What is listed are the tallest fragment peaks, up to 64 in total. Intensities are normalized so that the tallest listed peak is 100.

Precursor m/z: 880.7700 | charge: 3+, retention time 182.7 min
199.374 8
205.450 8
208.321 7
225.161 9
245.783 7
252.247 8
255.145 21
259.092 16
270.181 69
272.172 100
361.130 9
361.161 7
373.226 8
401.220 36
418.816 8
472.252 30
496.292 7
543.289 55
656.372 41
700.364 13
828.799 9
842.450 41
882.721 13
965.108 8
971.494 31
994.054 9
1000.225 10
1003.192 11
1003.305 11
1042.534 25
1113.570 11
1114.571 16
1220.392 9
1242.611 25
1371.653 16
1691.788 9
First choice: AVVMIGEVGGNLEEEAAEWLAAEPR
Confidence: 0.99
PTMs: none
Formula: C115H182N30O39S
Error: -0.7 ppm
Bond coverage: 13 of 24
Protein's organism: Chlorobaculum tepidum
Neutral mass: 2639.288 Da
Matched peaks: 272.172 -> y2 | 472.252 -> y4 | 543.289 -> y5 | 656.372 -> y6 | 842.450 -> y7 | 971.494 -> y8 | 1042.534 -> y9 | 1113.570 -> y10 | 1242.611 -> y11 | 1371.653 -> y12 | 270.181 -> b3 | 401.220 -> b4 | 700.364 -> b7 | 255.145 -> y2-NH3 | 496.292 -> b5-H2O | 373.226 -> a4 | 259.092 -> internal EE

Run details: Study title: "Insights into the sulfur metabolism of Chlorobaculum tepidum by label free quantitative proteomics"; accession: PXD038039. Sample from Chlorobaculum tepidum TLS. Conditions of this sample: material: whole cell lysate; time: 40 hours post incubation. Digestion was done with trypsin. These are HCD spectra.